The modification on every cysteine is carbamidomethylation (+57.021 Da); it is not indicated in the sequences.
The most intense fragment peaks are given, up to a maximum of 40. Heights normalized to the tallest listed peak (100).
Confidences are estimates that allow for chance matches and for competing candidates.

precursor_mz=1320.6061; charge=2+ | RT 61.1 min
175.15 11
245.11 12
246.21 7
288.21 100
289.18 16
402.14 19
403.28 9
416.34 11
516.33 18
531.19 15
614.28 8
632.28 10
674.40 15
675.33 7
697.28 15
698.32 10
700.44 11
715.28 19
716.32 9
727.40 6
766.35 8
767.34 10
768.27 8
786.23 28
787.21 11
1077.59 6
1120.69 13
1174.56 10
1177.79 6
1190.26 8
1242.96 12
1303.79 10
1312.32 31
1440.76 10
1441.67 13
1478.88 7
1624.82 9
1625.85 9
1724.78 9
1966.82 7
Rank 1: FDSCSFDLEVHESTGTTPNIDIR
ID confidence: 90%
Also possible: none found
Elemental formula: C112H170N30O42S | Matched intensity: 34% | Protein match: Myosin-binding protein C, slow-type (MYBPC1, Q00872) | Residues: 150-172 | Organism: Homo sapiens | Precursor neutral mass: 2639.198 Da
Fragment assignments: 175.15 y1; 245.11 b2-H2O; 288.21 y2; 403.28 y3; 516.33 y4; 727.40 y6; 1174.56 y11; 1303.79 y12; 1440.76 y13

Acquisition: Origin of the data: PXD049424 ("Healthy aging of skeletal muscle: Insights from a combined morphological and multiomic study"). The sample was sourced from Homo sapiens. Experimental condition: material: skeletal muscle biopsy; clinical group: healthy (no neuromuscular disorder); extract: whole tissue protein lysate, tryptic digest. The digest was prepared with trypsin. Data were collected with HCD fragmentation on Orbitrap Fusion Lumos. MS2 resolution: low (0.5 m/z tolerance).